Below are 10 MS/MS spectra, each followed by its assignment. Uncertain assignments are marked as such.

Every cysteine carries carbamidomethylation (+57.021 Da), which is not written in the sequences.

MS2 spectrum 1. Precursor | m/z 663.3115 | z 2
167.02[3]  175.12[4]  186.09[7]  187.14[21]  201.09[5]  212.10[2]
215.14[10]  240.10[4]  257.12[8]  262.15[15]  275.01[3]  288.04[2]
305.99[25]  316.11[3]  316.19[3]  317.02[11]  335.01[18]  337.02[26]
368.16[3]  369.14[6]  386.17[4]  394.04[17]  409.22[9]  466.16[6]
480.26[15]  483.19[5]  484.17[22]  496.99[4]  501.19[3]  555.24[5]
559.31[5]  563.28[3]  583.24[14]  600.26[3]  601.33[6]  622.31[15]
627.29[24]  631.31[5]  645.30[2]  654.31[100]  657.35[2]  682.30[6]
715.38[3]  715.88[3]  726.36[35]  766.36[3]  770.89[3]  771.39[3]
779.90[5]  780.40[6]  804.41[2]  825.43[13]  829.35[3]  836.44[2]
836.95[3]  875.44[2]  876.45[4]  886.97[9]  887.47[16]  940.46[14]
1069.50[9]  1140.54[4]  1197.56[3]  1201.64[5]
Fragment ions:
mz,ion
175.12,y1 +R
262.15,y2 +S
409.22,y3 +F
480.26,y4 +A
627.29,y5 +M(+15.99)
726.36,y6 +V
825.43,y7 +V
940.46,y8 +D
1069.50,y9 +E
1140.54,y10 +A
1197.56,y11 +G
186.09,b2 +QG
257.12,b3 +A
386.17,b4 +E
501.19,b5 +D
600.26,b6 +V
240.10,b3-17
368.16,b4-18
369.14,b4-17
483.19,b5-18
484.17,b5-17
583.24,b6-17
682.30,b7-17
829.35,b8-17
631.31,parent-64^2
654.31,parent-18^2
201.09,internal AE
316.11,internal AED
Candidate sequences: {"QGAEDVVM(+15.99)AFSR": "firm"}
Formula: C55H88N16O20S
Monoisotopic mass: 1324.6082 Da
Precursor error: +0.2 ppm
Matched intensity: 57%
Source protein: Beta-catenin-interacting protein 1 (CTNNBIP1, Q9NSA3)

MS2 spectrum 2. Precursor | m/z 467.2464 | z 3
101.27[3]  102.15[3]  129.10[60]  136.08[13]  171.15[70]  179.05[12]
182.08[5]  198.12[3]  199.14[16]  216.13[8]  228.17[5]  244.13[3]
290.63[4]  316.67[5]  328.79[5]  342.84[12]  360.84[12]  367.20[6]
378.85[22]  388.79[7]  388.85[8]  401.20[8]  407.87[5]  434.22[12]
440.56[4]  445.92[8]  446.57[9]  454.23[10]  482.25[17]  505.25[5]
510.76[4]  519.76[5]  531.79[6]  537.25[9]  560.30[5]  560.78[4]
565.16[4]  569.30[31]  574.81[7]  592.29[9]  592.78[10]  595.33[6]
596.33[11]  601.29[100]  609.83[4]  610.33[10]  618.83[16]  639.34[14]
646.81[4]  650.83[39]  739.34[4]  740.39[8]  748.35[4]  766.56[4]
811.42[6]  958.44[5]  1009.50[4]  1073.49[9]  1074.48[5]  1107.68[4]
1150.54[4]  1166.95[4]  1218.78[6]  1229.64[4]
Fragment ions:
mz,ion
182.08,y1 +Y
367.20,y3 +KG
454.23,y4 +S
639.34,y6 +GK
740.39,y7 +T
811.42,y8 +A
1073.49,y10 +DM(+15.99)
537.25,y10^2
601.29,y11^2 +K
650.83,y12^2 +V
434.22,y12^3
199.14,b2 +VV
505.25,y10-64^2
569.30,y11-64^2
592.29,y11-18^2
592.78,y11-17^2
618.83,y12-64^2
401.20,b8-17^2
171.15,a2
198.12,internal KS-18
216.13,internal KS
228.17,internal VK
244.13,internal KD
136.08,Y immonium
Candidate sequences: {"VVKDM(+15.99)ATGKSKGY": "firm"}
Formula: C60H102N16O20S
Monoisotopic mass: 1398.7177 Da
Precursor error: -0.2 ppm
Matched intensity: 57%

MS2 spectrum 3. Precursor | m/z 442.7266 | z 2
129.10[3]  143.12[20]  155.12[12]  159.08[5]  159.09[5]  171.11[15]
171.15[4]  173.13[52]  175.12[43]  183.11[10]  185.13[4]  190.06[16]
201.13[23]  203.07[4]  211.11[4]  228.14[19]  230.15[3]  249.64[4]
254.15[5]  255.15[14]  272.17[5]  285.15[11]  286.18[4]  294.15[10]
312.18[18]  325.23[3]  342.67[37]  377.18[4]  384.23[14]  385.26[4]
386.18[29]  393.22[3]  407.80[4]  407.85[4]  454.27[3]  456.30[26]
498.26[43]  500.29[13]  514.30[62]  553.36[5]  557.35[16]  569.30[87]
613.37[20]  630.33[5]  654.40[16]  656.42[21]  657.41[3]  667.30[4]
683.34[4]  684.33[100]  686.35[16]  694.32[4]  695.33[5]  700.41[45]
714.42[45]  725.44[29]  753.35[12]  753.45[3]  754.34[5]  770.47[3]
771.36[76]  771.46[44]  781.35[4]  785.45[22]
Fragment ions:
mz,ion
175.12,y1 +R
312.18,y2 +H
498.26,y3 +W
569.30,y4 +A
285.15,y4^2
684.33,y5 +N(+0.98)
342.67,y5^2
771.36,y6 +S
386.18,y6^2
201.13,b2 +LS
667.30,y5-17
753.35,y6-18
754.34,y6-17
377.18,y6-18^2
183.11,b2-18
173.13,a2
203.07,internal SN(+0.98)
159.09,W immonium
Candidate sequences: {"LSN(+0.98)AWHR": "firm"}
Formula: C39H57N13O11
Monoisotopic mass: 883.4301 Da
Precursor error: +9.7 ppm
Matched intensity: 49%
Source protein: Sulfite oxidase, mitochondrial (SUOX, P51687)

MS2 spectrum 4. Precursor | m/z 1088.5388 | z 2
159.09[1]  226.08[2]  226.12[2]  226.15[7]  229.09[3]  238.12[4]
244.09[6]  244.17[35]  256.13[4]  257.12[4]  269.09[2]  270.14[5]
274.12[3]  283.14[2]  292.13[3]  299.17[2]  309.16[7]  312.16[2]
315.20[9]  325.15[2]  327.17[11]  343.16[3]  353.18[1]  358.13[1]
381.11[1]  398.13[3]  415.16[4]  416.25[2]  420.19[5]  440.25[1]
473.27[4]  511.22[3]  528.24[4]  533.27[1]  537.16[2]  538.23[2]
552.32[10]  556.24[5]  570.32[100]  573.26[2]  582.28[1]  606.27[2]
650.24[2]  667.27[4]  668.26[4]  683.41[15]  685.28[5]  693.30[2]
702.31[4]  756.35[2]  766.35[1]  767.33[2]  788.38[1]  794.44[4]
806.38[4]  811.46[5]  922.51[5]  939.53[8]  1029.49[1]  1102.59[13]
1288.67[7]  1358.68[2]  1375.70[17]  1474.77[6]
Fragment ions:
mz,ion
244.17,y2 +PK
315.20,y3 +A
416.25,y4 +T
473.27,y5 +G
570.32,y6 +P
683.41,y7 +L
811.46,y8 +Q
939.53,y9 +Q
1102.59,y10 +Y
1288.67,y11 +W
226.15,y2-18
552.32,y6-18
794.44,y8-17
922.51,y9-17
556.24,b6-18
756.35,b8-18
238.12,internal PGT-18
256.13,internal PGT
257.12,internal QQ
270.14,internal TAP
292.13,internal YQ
327.17,internal PGTA
420.19,internal YQQ
533.27,internal YQQL
606.27,internal WYQQ
159.09,W immonium
Candidate sequences: {"SNIGSN(+0.98)TVNWYQQLPGTAPK": "speculative", "SNIGSNTVN(+0.98)WYQQLPGTAPK": "speculative", "SN(+0.98)IGSNTVNWYQQLPGTAPK": "speculative"}
These differ only in where the modification sits.
Source protein: Immunoglobulin lambda variable 1-44 (IGLV1-44, P01699)

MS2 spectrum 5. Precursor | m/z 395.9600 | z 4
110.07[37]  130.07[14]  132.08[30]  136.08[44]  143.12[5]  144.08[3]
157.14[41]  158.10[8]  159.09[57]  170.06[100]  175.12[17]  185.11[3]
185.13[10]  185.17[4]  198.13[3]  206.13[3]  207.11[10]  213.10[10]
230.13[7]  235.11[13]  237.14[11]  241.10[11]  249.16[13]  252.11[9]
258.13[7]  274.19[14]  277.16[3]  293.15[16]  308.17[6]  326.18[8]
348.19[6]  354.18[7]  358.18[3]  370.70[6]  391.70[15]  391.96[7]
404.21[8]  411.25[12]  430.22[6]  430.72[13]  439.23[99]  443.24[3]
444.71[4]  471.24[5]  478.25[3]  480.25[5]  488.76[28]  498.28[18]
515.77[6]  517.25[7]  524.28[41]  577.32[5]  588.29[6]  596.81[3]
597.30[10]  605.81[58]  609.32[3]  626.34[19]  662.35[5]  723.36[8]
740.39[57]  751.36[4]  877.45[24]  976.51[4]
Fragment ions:
mz,ion
175.12,y1 +R
274.19,y2 +V
411.25,y3 +H
206.13,y3^2
498.28,y4 +S
626.34,y5 +Q
740.39,y6 +N
370.70,y6^2
877.45,y7 +H
439.23,y7^2
293.15,y7^3
976.51,y8 +V
488.76,y8^2
524.28,y9^2 +A
605.81,y10^2 +Y
404.21,y10^3
662.35,y11^2 +L
258.13,b2 +WA
478.25,b8^2
609.32,y5-17
723.36,y6-17
430.22,y7-18^2
430.72,y7-17^2
515.77,y9-17^2
596.81,y10-18^2
597.30,y10-17^2
230.13,a2
391.70,parent-17^4
157.14,internal AL-28
185.13,internal AL
207.11,internal YA-28
235.11,internal YA
237.14,internal VH
249.16,internal LY-28
252.11,internal HN
277.16,internal LY
308.17,internal AVH
348.19,internal ALY
471.24,internal YAVH
110.07,H immonium
136.08,Y immonium
159.09,W immonium
391.96,parent-17^4 isotope
Candidate sequences: {"WALYAVHNQSHVR": "firm"}
Formula: C72H105N23O18
Monoisotopic mass: 1579.8008 Da
Precursor error: +6.4 ppm
Matched intensity: 76%
Source protein: Sulfite oxidase, mitochondrial (SUOX, P51687)

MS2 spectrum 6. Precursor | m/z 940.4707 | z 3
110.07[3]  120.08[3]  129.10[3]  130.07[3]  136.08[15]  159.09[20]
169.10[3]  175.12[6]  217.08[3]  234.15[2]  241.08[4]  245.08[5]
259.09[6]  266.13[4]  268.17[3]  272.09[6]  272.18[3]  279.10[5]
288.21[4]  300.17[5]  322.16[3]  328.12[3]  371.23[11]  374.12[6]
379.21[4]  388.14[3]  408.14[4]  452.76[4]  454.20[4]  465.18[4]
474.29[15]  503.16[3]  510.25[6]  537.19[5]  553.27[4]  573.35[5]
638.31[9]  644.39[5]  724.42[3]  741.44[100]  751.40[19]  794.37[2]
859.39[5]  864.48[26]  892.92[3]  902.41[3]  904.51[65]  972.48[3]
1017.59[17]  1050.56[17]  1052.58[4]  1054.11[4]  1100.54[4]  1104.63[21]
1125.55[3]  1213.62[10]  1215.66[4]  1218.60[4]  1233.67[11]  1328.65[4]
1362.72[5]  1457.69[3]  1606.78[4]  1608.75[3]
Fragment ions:
mz,ion
175.12,y1 +R
288.21,y2 +L
474.29,y3 +W
573.35,y4 +V
644.39,y5 +A
741.44,y6 +P
371.23,y6^2
904.51,y7 +Y
452.76,y7^2
1017.59,y8 +L
1104.63,y9 +S
1233.67,y10 +E
1362.72,y11 +E
1606.78,y13 +DE
266.13,b3 +GAH
379.21,b4 +L
510.25,b5 +M
638.31,b6 +Q
751.40,b7 +I
864.48,b8 +L
1050.56,b9 +W
1213.62,b10 +Y
1328.65,b11 +D
1457.69,b12 +E
724.42,y6-17
1215.66,y10-18
169.10,internal PA
217.08,internal ES
241.08,internal EE-18
245.08,internal DE
259.09,internal EE
268.17,internal PAV
272.18,internal LW-28
279.10,internal YD
300.17,internal LW
374.12,internal DEE
388.14,internal EEE
408.14,internal YDE
465.18,internal WYD
503.16,internal DEEE
537.19,internal YDEE
110.07,H immonium
136.08,Y immonium
159.09,W immonium
Candidate sequences: {"GAHLMQILWYDEEESLYPAVWLR": "firm"}
Formula: C132H191N31O36S
Monoisotopic mass: 2818.3789 Da
Precursor error: +4.0 ppm
Matched intensity: 87%
Source protein: Gamma-butyrobetaine dioxygenase (BBOX1, O75936)

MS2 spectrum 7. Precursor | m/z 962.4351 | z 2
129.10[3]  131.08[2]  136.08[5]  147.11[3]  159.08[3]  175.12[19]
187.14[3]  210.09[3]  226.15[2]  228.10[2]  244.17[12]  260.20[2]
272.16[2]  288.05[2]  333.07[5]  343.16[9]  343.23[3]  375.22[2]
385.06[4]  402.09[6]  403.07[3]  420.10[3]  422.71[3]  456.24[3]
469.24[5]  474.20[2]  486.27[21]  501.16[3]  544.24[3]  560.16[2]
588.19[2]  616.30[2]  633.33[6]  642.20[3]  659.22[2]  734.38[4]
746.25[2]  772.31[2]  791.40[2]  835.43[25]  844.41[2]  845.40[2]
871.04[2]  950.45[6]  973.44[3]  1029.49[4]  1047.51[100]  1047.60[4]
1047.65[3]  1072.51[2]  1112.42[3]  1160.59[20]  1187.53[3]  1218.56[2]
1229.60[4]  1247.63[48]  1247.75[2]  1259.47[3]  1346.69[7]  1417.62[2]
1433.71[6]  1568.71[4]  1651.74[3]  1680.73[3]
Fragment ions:
mz,ion
175.12,y1 +R
486.27,y4 +PVD
633.33,y5 +F
734.38,y6 +T
835.43,y7 +T
950.45,y8 +D
1047.51,y9 +P
1160.59,y10 +L
1247.63,y11 +S
1346.69,y12 +V
469.24,y4-17
616.30,y5-17
560.16,b4-18
659.22,b5-18
746.25,b6-18
Candidate sequences: {"(+42.01)-CQCSVSLPDTTFPVDR": "firm"}
Formula: C80H126N22O29S2
Monoisotopic mass: 1922.8502 Da
Precursor error: +2.8 ppm
Matched intensity: 63%
Source protein: Olfactomedin-4 (OLFM4, Q6UX06)

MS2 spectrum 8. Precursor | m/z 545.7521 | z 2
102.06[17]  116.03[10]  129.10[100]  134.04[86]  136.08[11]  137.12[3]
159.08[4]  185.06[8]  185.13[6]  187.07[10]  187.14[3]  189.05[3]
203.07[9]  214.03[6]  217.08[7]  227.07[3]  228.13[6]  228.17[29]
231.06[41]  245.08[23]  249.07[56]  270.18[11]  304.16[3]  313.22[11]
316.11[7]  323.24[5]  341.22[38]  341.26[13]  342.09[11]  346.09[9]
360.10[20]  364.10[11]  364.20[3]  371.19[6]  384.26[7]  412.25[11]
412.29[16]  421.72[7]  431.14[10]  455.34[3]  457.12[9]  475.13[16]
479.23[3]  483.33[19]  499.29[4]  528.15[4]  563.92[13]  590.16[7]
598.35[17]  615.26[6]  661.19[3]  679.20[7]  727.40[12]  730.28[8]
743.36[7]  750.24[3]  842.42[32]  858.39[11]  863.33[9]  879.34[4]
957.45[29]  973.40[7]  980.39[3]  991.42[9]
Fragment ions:
mz,ion
134.04,y1 +D
249.07,y2 +D
364.10,y3 +D
679.20,y6 +ADE
750.24,y7 +A
863.33,y8 +L
991.42,y9 +K
228.17,b2 +VK
341.26,b3 +L
412.29,b4 +A
483.33,b5 +A
598.35,b6 +D
727.40,b7 +E
364.20,b7^2
842.42,b8 +D
421.72,b8^2
957.45,b9 +D
479.23,b9^2
116.03,y1-18
231.06,y2-18
346.09,y3-18
475.13,y4-18
590.16,y5-18
661.19,y6-18
973.40,y9-18
323.24,b3-18
455.34,a5
159.08,internal AD-28
185.13,internal LA
187.07,internal AD
217.08,internal DE-28
227.07,internal DE-18
245.08,internal DE
313.22,internal KLA
316.11,internal ADE
342.09,internal DED-18
360.10,internal DED
371.19,internal LAAD
384.26,internal KLAA
431.14,internal ADED
102.06,E immonium
Candidate sequences: {"VKLAADEDDD": "firm"}
Formula: C44H71N11O21
Monoisotopic mass: 1089.4826 Da
Precursor error: +6.5 ppm
Matched intensity: 68%
Source protein: Nucleophosmin (NPM1, P06748)

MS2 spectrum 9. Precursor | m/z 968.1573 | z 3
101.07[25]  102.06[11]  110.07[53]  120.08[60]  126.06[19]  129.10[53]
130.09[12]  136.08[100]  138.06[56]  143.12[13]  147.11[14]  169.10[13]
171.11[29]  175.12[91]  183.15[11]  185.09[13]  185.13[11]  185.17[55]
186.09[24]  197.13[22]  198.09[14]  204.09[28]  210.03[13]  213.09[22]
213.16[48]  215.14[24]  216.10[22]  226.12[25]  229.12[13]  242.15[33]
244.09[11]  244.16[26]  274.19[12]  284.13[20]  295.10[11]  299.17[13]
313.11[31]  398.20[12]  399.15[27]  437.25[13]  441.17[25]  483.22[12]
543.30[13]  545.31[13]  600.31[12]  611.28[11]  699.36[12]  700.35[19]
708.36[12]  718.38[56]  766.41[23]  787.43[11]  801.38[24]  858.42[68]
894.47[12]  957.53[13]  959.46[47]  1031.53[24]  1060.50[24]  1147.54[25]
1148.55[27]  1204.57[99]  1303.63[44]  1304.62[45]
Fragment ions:
mz,ion
175.12,y1 +R
274.19,y2 +V
437.25,y3 +Y
600.31,y4 +Y
801.38,y6 +SN
858.42,y7 +G
959.46,y8 +T
1060.50,y9 +T
1147.54,y10 +S
1204.57,y11 +G
1303.63,y12 +V
213.16,b2 +VI
545.31,b5 +GQF
787.43,b7 +LE
957.53,b9 +AV
700.35,y13-17^2
185.17,a2
143.12,internal IG-28
171.11,internal IG
185.13,internal AI
186.09,internal GQ
198.09,internal NT-18
216.10,internal NT
244.09,internal DQ
299.17,internal IGQ
441.17,internal NYY
101.07,Q immonium
102.06,E immonium
120.08,F immonium
136.08,Y immonium
1148.55,y10 isotope
Candidate sequences: {"VIGQFLEAVDQNTAIVGSTTGSNYYVR": "firm"}
Formula: C128H200N34O43
Monoisotopic mass: 2901.4509 Da
Precursor error: -0.3 ppm
Matched intensity: 57%
Source protein: 26S proteasome regulatory subunit 6B (PSMC4, P43686)

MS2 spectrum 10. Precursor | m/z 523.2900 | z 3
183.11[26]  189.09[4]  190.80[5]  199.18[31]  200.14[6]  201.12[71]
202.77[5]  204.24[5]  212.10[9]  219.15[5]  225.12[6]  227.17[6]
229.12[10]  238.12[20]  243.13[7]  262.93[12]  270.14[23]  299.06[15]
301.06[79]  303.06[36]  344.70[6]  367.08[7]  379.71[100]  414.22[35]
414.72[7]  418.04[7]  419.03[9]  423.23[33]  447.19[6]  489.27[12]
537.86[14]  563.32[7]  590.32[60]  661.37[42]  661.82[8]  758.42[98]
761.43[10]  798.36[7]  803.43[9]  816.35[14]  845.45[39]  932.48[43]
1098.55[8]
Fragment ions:
mz,ion
489.27,y4
590.32,y5 +T
661.37,y6 +A
758.42,y7 +P
379.71,y7^2
845.45,y8 +S
423.23,y8^2
932.48,y9 +S
414.22,y8-18^2
414.72,y8-17^2
270.14,internal PAT
Candidate sequences: {"HVRSRSSPATADKR": "good"}
Formula: C63H110N26O21
Monoisotopic mass: 1566.8339 Da
Precursor error: +9.1 ppm
Matched intensity: 51%
Source protein: Protein Shroom3 (SHROOM3, Q8TF72)

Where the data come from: The material is from Homo sapiens. The experiment used HCD for fragmentation.